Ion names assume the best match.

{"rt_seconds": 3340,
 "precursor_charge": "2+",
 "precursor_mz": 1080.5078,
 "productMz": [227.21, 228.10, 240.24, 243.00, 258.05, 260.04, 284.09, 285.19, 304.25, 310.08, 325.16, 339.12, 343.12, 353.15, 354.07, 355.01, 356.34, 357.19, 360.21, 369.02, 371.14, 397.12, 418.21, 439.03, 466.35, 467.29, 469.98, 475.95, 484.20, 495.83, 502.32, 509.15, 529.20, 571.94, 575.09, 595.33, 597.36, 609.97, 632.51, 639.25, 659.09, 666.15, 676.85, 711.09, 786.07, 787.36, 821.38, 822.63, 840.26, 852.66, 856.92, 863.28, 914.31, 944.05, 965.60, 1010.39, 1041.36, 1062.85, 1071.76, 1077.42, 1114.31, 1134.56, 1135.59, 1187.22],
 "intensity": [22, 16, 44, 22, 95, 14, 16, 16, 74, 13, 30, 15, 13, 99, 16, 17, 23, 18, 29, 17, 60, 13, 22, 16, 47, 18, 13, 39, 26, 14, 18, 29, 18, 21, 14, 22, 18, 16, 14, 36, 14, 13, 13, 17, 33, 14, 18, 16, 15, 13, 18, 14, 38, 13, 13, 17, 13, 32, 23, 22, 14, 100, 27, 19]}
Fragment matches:
b2 258.05
y2 304.25
a3 343.12
b3-H2O 353.15
b3 371.14
b4 484.20
b5-H2O 595.33
y5 639.25
b7 840.26
y7 914.31
y8 1077.42
y9 1134.56
y9 iso1 1135.59
Ranking:
1. EQLLEQVWGYQFYGDER - near certain, 99%
Mods: none | Error: +2.3 ppm | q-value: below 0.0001 | Species: Bacillus subtilis | Neutral mass: 2159.001 Da | Residues the ladder does not order: E1-Q2, E5-V7, Q11-F12, Y13-D15, E16-R17

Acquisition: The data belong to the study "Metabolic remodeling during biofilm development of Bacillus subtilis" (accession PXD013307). In terms of species, the sample is from Bacillus subtilis subsp. subtilis NCIB 3610 = ATCC 6051 = DSM 10. Proteolysis: trypsin. Fragmentation type: HCD. Low-resolution MS/MS; allow 0.5 m/z on fragment masses.